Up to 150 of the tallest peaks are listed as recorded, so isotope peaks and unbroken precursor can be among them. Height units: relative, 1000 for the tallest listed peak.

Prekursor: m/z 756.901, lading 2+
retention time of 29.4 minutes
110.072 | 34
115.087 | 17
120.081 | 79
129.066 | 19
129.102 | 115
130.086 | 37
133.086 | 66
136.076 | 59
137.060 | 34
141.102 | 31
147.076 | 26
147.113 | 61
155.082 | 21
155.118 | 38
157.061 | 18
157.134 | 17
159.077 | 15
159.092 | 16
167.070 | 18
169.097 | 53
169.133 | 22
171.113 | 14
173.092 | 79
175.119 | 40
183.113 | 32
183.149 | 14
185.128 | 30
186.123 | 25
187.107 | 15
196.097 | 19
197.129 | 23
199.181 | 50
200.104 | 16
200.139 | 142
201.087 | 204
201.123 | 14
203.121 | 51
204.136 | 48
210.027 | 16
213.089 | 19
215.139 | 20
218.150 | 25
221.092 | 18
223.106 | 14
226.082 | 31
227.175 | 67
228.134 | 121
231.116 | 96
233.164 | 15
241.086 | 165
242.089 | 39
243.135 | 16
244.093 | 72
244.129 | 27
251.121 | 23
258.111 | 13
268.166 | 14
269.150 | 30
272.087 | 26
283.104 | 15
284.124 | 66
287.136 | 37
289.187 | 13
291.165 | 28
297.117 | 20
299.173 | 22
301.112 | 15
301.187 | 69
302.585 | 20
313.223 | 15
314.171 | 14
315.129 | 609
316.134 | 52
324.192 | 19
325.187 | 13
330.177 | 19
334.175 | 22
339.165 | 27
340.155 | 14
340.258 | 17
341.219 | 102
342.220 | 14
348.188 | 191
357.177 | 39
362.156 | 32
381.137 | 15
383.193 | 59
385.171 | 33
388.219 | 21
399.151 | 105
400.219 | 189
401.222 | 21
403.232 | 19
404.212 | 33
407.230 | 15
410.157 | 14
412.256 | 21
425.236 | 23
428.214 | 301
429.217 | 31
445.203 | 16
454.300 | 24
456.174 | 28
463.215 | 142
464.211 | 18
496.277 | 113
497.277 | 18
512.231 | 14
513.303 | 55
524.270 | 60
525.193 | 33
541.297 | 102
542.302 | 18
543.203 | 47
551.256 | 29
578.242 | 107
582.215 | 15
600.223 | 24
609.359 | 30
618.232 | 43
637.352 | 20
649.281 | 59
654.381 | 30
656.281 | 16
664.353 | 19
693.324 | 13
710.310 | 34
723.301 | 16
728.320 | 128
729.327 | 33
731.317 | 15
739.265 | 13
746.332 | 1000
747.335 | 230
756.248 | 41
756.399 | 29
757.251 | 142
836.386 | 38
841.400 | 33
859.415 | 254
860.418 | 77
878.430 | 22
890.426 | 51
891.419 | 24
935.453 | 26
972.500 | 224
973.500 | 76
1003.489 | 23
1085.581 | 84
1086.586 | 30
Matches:
- AENLIIIPADDGSGK (prob. 0.99)
Chemical formula: C65H109N17O24
Theoretical neutral mass: 1511.7831 Da
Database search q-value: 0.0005
Source protein: Hexokinase (HK, Q02155)
Measured neutral mass: 1511.787 Da
Residues whose order the peaks leave open: A1-E2
What each peak is: 147.113: y1, 204.136: y2, 291.165: y3, 348.188: y4, 463.215: y5, 578.242: y6, 649.281: y7, 746.332: y8, 859.415: y9, 972.500: y10, 1085.581: y11, 201.087: b2, 315.129: b3, 428.214: b4, 541.297: b5, 654.381: b6, 129.102: y1-H2O, 130.086: y1-NH3, 186.123: y2-H2O, 187.107: y2-NH3, 330.177: y4-H2O, 445.203: y5-H2O, 728.320: y8-H2O, 841.400: y9-H2O, 297.117: b3-H2O, 524.270: b5-NH3, 637.352: b6-NH3, 173.092: a2, 287.136: a3, 400.219: a4, 513.303: a5, 141.102: internal-PA-CO, 169.097: internal-PA, 199.181: internal-LI-CO, 200.139: internal-NL-CO, 226.082: internal-EN-H2O, 227.175: internal-LI, 228.134: internal-NL, 244.093: internal-EN, 284.124: internal-PAD, 339.165: internal-ENL-H2O, 340.258: internal-LII, 341.219: internal-NLI, 357.177: internal-ENL, 399.151: internal-PADD, 454.300: internal-NLII, 456.174: internal-PADDG, 543.203: internal-PADDGS, 316.134: b3 iso1, 342.220: internal-NLI iso1, 401.222: a4 iso1, 429.217: b4 iso1, 542.302: b5 iso1, 729.327: y8-H2O iso1, 747.335: y8 iso1, 860.418: y9 iso1, 973.500: y10 iso1, 1086.586: y11 iso1

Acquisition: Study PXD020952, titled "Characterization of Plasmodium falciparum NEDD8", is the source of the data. This sample is of Plasmodium falciparum D10 origin. The sample: strain: D10; material: asexual erythrocytic stage parasites (saponin-isolated); treatment: anti-HA immunoprecipitation; medium: RPMI1640-albumax in human erythrocytes; time: asynchronous culture; extract: anti-HA immunoprecipitate, in-gel trypsin digest. Digestion of the proteins employed trypsin. Run on Q Exactive HF, fragmented with HCD.